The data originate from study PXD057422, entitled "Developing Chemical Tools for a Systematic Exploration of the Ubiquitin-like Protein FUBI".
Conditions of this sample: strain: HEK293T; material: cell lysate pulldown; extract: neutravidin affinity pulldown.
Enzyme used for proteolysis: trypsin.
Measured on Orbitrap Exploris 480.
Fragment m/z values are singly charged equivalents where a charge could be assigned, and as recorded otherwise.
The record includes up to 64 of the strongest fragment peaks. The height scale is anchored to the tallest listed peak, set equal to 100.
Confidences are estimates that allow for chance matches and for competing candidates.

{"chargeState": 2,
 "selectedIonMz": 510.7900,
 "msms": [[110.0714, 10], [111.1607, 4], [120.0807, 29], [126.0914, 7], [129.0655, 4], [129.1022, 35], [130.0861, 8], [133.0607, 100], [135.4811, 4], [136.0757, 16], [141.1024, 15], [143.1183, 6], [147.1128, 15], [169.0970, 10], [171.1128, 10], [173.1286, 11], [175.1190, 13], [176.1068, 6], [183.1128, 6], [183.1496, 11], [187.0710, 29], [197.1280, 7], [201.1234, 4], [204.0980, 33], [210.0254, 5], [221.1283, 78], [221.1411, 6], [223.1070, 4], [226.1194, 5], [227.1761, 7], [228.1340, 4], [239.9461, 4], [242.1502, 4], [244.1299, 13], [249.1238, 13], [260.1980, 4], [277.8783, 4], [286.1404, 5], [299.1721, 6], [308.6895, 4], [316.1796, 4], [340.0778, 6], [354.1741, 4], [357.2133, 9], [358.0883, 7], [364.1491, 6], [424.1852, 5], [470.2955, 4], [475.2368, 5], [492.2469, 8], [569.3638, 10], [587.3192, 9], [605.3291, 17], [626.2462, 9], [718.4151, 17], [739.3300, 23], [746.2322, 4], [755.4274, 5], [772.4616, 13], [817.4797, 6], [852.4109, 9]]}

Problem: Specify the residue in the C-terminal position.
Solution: Asparagine, written N.

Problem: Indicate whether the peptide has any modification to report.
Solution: None.

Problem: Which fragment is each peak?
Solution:
y1	133.0607
y2	204.0980
y7	772.4616
b2	249.1238
b3	364.1491
b4	492.2469
b5	605.3291
b6	718.4151
b7	817.4797
y2-NH3	187.0710
y3-NH3	286.1404
y7-NH3	755.4274
b5-H2O	587.3192
a2	221.1283
internal-VA-CO	143.1183
internal-VA	171.1128
internal-IL	227.1761
internal-DK	244.1299
internal-DKI	357.2133
internal-DKIL	470.2955
immonium F	120.0807

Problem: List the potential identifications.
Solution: TFDKILVAN (99%)

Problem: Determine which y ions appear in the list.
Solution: y1, y2 and y7.

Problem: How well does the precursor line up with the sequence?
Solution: The error is +0.3 ppm relative to the theoretical m/z of 510.7898.

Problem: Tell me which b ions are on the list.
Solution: b2, b3, b4, b5, b6 and b7.